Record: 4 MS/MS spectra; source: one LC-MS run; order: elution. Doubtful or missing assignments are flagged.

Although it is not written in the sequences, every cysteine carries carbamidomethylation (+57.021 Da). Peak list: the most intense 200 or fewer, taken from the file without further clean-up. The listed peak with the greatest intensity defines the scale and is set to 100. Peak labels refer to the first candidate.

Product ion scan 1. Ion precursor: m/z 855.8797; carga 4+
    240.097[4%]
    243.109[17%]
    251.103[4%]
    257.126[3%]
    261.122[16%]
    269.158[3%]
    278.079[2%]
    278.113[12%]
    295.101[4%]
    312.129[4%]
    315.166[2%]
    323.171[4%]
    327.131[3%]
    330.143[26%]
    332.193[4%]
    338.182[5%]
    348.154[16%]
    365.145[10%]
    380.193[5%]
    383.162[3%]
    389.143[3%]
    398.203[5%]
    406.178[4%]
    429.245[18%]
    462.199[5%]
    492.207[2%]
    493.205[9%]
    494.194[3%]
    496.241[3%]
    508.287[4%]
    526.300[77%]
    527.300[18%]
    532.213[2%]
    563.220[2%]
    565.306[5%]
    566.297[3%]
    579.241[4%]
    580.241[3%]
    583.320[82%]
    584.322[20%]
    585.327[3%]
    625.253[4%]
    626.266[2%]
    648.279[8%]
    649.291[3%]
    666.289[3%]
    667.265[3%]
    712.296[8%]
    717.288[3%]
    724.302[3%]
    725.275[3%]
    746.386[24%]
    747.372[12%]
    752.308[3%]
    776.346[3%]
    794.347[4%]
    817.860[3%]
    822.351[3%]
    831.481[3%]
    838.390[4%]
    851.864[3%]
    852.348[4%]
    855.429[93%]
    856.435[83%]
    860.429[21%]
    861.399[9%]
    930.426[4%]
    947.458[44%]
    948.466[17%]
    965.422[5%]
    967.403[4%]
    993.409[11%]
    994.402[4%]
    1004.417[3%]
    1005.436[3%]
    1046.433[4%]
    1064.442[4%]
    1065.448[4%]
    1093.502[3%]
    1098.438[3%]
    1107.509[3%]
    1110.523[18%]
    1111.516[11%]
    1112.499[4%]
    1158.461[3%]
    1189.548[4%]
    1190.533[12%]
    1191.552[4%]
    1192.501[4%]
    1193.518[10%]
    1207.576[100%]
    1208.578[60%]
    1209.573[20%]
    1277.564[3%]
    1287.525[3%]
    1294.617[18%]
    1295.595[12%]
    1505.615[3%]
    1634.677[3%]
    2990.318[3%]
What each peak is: internal NQ at 243.109 | internal SY at 251.103 | internal QQ at 257.126 | internal PY at 261.122 | internal YN at 278.113 | y3-NH3 at 315.166 | internal PPQ at 323.171 | b3-H2O at 330.143 | y3 at 332.193 | b3 at 348.154 | internal SYN at 365.145 | internal GPPQ at 380.193 | y4 at 429.245 | internal PYSN at 462.199 | b5 at 492.207 | internal QSYN at 493.205 | y5 at 526.300 | y5+i at 527.300 | y6-NH3 at 566.297 | y6 at 583.320 | y6+i at 584.322 | y6+2i at 585.327 | b7 at 712.296 | y7 at 746.386 | b8-H2O at 822.351 | b16-H2O(2+) at 851.864 | b16-NH3(2+) at 852.348 | y8 at 860.429 | y9-NH3 at 930.426 | y9 at 947.458 | y9+i at 948.466 | b10-H2O at 1046.433 | b10 at 1064.442 | b10+i at 1065.448 | y10-NH3 at 1093.502 | b20-NH3(2+) at 1098.438 | y10 at 1110.523 | y11-H2O at 1189.548 | y11-NH3 at 1190.533 | b11 at 1192.501 | y11 at 1207.576 | y11+i at 1208.578 | y11+2i at 1209.573 | y12-NH3 at 1277.564 | y12 at 1294.617
Best candidate: PSYGSGYQSHQGQQQSYNQSPYSNYGPPQGK with an M+1 precursor
Est. probability: 65%
Lower-ranked matches: PSYGSGYQSHQGQQQ[Deamidated]SYNQSPYSNYGPPQGK, 10%; PSYGSGYQSHQGQQ[Deamidated]QSYNQSPYSNYGPPQGK, 5%; none of these, 20%
Precursor neutral mass: 3419.490 Da (M+1 peak)

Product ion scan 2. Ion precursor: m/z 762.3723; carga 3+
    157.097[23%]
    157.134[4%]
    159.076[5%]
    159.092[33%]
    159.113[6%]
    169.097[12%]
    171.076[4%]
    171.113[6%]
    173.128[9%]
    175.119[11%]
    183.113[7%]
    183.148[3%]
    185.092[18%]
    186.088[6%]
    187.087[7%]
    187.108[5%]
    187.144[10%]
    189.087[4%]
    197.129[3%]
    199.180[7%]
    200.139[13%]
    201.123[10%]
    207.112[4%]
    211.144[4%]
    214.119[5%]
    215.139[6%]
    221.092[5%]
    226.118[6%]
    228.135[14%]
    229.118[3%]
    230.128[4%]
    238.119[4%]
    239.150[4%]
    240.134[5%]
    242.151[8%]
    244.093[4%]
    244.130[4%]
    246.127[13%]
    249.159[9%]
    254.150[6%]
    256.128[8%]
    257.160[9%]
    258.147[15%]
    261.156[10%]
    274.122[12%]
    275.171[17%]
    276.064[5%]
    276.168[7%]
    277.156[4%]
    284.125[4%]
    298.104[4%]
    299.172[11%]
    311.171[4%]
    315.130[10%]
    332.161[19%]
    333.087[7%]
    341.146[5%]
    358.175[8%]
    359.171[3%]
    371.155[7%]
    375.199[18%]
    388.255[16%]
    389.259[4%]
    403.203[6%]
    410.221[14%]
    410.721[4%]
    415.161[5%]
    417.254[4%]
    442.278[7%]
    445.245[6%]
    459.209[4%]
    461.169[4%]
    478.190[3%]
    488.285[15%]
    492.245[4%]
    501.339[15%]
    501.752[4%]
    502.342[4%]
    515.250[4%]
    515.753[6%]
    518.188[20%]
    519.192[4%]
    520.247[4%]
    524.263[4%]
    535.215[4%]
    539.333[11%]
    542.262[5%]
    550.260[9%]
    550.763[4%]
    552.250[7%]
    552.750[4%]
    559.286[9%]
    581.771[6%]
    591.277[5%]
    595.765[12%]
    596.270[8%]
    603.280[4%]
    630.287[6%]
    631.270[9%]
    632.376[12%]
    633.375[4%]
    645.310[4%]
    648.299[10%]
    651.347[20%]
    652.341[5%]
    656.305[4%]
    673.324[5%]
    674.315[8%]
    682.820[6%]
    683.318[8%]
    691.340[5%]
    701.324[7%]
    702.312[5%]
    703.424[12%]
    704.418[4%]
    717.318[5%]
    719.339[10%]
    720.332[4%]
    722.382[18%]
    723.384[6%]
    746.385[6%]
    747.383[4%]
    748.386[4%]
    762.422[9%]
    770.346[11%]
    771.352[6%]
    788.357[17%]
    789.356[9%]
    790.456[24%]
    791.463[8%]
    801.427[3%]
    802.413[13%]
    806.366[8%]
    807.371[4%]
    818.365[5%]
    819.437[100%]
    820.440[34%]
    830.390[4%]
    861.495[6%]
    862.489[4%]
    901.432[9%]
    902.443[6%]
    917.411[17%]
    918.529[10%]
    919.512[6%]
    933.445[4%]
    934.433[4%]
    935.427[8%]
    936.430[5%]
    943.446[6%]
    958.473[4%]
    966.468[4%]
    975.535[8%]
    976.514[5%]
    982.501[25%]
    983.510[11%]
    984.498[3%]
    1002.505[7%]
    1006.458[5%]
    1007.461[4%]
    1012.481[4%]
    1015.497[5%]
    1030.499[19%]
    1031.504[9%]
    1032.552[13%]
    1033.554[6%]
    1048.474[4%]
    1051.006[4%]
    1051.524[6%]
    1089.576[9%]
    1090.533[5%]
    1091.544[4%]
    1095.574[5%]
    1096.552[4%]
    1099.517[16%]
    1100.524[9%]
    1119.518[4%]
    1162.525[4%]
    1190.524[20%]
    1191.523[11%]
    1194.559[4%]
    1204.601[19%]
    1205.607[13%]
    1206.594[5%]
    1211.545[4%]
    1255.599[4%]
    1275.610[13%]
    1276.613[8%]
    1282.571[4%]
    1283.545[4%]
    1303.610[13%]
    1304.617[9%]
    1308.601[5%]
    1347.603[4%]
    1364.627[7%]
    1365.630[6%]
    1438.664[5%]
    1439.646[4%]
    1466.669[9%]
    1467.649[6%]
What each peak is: a2 at 157.097 | b2 at 185.092 | a3 at 228.135 | b3-H2O at 238.119 | y2-NH3 at 244.130 | b3 at 256.128 | y2 at 261.156 | internal PAD at 284.125 | internal ADQ at 315.130 | internal YPA at 332.161 | y3-NH3 at 358.175 | b4 at 371.155 | y3 at 375.199 | y7(2+) at 410.221 | y7(2+)+i at 410.721 | internal IYPA at 445.245 | b8(2+) at 459.209 | y4 at 488.285 | b9(2+) at 515.753 | internal PAYLN at 559.286 | b10(2+) at 595.765 | b10(2+)+i at 596.270 | y5 at 651.347 | y6 at 722.382 | y6+i at 723.384 | b7 at 770.346 | b7+i at 771.352 | y7-NH3 at 802.413 | y7 at 819.437 | y7+i at 820.440 | b8 at 917.411 | y8 at 982.501 | y8+i at 983.510 | a9 at 1002.505 | b9-H2O at 1012.481 | y16(2+) at 1015.497 | b9 at 1030.499 | b9+i at 1031.504 | y17(2+) at 1051.006 | y18-H2O(2+) at 1090.533 | y9 at 1095.574 | a10 at 1162.525 | b10 at 1190.524 | b10+i at 1191.523 | y10 at 1255.599 | a11 at 1275.610 | a11+i at 1276.613 | b11 at 1303.610 | b11+i at 1304.617 | b12 at 1466.669
Best candidate: SPADQDRFICIYPAYLNNK
Est. probability: 99%
Mass error: +0.2 ppm
Precursor neutral mass: 2284.095 Da

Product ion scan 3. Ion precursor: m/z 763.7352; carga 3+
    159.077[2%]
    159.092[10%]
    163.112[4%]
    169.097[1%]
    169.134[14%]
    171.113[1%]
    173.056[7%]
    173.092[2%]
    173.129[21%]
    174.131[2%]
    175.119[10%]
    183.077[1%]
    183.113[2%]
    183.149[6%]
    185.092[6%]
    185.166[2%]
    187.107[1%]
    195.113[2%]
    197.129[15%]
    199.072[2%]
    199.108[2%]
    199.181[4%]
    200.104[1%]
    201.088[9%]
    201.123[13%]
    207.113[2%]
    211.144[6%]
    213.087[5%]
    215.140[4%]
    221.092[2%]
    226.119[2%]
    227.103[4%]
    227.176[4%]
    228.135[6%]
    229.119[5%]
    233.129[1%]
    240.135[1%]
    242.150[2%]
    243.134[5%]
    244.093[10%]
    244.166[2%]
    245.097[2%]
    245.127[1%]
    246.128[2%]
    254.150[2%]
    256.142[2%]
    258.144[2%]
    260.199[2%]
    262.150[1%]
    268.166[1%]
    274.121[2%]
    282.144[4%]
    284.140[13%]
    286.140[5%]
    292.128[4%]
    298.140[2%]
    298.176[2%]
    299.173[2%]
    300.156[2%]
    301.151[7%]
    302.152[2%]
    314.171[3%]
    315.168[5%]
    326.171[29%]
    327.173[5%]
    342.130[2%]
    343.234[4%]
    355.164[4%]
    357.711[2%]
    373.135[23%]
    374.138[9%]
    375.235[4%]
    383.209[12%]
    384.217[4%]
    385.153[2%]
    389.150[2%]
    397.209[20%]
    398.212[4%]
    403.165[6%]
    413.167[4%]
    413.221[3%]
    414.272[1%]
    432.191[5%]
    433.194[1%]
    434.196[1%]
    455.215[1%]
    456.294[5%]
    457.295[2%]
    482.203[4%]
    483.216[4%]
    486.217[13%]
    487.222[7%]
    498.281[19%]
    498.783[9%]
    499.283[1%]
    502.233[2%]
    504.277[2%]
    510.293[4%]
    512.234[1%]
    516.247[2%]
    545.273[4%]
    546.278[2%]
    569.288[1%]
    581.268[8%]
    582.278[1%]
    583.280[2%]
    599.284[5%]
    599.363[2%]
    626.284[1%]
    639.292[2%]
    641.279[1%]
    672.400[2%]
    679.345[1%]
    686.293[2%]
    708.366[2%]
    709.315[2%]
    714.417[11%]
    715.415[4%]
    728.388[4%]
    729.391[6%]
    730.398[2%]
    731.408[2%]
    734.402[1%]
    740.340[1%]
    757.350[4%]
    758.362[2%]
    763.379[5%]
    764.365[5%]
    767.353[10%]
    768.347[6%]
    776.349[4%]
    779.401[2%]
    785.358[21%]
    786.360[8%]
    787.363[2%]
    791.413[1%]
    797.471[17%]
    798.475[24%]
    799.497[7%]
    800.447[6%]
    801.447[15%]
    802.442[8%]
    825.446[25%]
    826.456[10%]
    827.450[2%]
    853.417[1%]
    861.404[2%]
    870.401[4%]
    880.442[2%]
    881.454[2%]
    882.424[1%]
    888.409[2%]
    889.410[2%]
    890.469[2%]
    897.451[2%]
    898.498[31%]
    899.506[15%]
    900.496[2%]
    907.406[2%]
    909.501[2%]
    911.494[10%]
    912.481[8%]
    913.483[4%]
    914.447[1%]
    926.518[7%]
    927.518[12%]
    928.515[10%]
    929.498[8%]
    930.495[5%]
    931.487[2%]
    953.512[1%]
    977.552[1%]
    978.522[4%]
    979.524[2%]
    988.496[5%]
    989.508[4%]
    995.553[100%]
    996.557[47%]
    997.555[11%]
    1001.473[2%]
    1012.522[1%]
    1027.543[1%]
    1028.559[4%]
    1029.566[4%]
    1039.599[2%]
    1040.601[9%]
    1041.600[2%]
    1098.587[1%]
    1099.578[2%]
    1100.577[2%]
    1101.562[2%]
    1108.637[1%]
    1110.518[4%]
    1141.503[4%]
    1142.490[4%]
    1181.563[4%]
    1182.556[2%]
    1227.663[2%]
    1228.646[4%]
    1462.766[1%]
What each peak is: imm. W at 159.092 | y1 at 175.119 | y2-NH3 at 245.127 | y2 at 262.150 | b2 at 274.121 | internal PPS at 282.144 | internal SPL at 298.176 | internal VEA at 300.156 | internal EAL at 314.171 | internal PVE at 326.171 | internal PVE+i at 327.173 | y6(2+) at 357.711 | y3 at 375.235 | internal PWV at 383.209 | b3-H2O at 385.153 | internal PVEA at 397.209 | internal PVEA+i at 398.212 | b3 at 403.165 | b4-H2O at 482.203 | y9(2+) at 498.281 | y9(2+)+i at 498.783 | y9(2+)+2i at 499.283 | y4 at 504.277 | internal PVEAL at 510.293 | b5 at 686.293 | y6 at 714.417 | y6+i at 715.415 | b6-H2O at 767.353 | b6 at 785.358 | b6+i at 786.360 | b6+2i at 787.363 | y7 at 801.447 | y8 at 898.498 | y8+i at 899.506 | y9-H2O at 977.552 | y9-NH3 at 978.522 | y9-NH3+i at 979.524 | y9 at 995.553 | y9+i at 996.557 | y9+2i at 997.555 | y10 at 1108.637 | b9 at 1110.518 | b10 at 1181.563 | b10+i at 1182.556
Best candidate: WSEPWVPVEALPPSPLELSR
Est. probability: 98%
Mass error: -0.2 ppm
Precursor neutral mass: 2288.184 Da

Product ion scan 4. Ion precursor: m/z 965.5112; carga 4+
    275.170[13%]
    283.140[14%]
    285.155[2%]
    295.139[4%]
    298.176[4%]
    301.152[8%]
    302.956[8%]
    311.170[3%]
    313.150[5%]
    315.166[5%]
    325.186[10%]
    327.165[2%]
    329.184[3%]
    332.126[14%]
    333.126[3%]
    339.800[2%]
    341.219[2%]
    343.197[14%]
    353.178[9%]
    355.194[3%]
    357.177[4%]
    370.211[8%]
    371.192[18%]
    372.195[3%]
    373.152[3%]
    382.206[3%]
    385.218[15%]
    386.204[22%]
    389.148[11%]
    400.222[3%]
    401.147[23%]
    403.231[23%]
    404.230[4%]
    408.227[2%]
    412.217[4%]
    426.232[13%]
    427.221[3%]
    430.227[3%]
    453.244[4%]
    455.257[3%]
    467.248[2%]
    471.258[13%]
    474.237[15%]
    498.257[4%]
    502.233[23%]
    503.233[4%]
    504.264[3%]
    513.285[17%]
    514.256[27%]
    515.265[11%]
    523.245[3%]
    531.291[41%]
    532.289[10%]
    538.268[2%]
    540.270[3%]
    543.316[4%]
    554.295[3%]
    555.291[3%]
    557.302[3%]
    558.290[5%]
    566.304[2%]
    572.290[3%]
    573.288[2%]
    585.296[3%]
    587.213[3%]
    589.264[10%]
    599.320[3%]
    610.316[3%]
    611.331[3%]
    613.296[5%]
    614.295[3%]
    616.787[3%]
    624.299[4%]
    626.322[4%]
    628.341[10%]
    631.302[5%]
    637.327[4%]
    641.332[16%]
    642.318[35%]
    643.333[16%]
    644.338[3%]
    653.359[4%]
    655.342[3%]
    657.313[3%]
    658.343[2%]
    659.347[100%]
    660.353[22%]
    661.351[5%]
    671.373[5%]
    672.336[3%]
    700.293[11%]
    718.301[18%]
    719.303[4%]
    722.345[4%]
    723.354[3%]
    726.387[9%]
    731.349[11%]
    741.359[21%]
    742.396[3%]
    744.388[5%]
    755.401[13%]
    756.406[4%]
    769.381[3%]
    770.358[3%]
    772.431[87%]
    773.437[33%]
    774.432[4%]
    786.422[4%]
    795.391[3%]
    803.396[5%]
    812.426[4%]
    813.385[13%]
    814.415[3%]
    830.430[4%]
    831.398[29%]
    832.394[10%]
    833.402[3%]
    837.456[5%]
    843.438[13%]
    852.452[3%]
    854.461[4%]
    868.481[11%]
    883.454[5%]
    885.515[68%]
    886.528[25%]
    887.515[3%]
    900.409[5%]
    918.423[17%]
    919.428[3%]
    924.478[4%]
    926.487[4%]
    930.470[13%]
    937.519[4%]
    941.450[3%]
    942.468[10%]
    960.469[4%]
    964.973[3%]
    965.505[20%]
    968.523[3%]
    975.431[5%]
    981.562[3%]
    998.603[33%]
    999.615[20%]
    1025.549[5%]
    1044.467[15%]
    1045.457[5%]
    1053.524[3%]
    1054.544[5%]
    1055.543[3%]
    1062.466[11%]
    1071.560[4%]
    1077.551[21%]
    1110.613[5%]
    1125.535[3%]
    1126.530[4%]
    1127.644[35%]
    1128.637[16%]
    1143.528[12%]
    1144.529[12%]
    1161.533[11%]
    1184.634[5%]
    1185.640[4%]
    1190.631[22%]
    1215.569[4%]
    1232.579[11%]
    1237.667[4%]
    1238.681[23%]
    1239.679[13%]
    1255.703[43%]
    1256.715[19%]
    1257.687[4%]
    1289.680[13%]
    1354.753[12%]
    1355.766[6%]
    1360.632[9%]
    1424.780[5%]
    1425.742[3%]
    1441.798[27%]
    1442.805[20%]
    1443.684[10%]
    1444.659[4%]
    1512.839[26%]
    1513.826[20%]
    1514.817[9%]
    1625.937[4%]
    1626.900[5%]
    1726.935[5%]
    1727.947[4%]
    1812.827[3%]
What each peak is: y2 at 275.170 | internal AQT-H2O at 283.140 | internal AQT at 301.152 | internal QTV-H2O at 311.170 | internal SVQ at 315.166 | internal TQL-H2O at 325.186 | internal QTV at 329.184 | b3 at 332.126 | b3+i at 333.126 | internal TQL at 343.197 | internal VQE at 357.177 | internal QLQ at 370.211 | internal QEL at 371.192 | internal QEL+i at 372.195 | y3-H2O at 385.218 | y3-NH3 at 386.204 | b4 at 389.148 | internal VAQT at 400.222 | y3 at 403.231 | y3+i at 404.230 | internal QTVT at 430.227 | internal TQLQ at 471.258 | a5 at 474.237 | b5 at 502.233 | b5+i at 503.233 | y4-NH3 at 514.256 | y4 at 531.291 | y4+i at 532.289 | b6 at 589.264 | y5-NH3 at 642.318 | y5 at 659.347 | y5+i at 660.353 | y5+2i at 661.351 | b7-H2O at 700.293 | b7 at 718.301 | b7+i at 719.303 | y6-NH3 at 755.401 | y6-NH3+i at 756.406 | y6 at 772.431 | y6+i at 773.437 | a8 at 803.396 | b8-H2O at 813.385 | b8 at 831.398 | b8+i at 832.394 | b8+2i at 833.402 | y7-NH3 at 868.481 | y7 at 885.515 | b9-H2O at 900.409 | b9 at 918.423 | b9+i at 919.428 | b10 at 975.431 | y8-NH3 at 981.562 | y8 at 998.603 | y8+i at 999.615 | b11-H2O at 1044.467 | b11 at 1062.466 | y9-NH3 at 1110.613 | y9 at 1127.644 | b12-H2O at 1143.528 | b12-H2O+i at 1144.529 | b12 at 1161.533 | b13 at 1232.579 | y10-H2O at 1237.667 | y10-NH3 at 1238.681 | y10-NH3+i at 1239.679 | y10 at 1255.703 | y10+i at 1256.715 | y11 at 1354.753 | y11+i at 1355.766 | b14 at 1360.632 | y12-NH3 at 1424.780 | y12 at 1441.798 | y12+i at 1442.805 | b15-H2O at 1443.684 | b15-NH3 at 1444.659 | y13 at 1512.839 | y14 at 1625.937 | y30-NH3(2+) at 1626.900 | y32-NH3(2+) at 1726.935
Best candidate: MEAGLSELSGSVAQTVTQLQTTLASVQELLIQQQQK with an M+1 precursor
Est. probability: 90%
Precursor neutral mass: 3858.016 Da (M+1 peak)

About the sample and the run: The sample was sourced from Homo sapiens. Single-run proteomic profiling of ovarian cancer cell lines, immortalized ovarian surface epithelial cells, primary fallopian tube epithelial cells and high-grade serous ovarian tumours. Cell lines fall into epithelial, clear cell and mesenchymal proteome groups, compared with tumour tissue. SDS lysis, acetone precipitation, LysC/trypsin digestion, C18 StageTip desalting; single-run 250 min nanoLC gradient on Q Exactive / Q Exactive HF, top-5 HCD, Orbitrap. Conditions of this sample: material: cell line; strain: COV318. The peptides result from digestion with trypsin. Frag. method: HCD.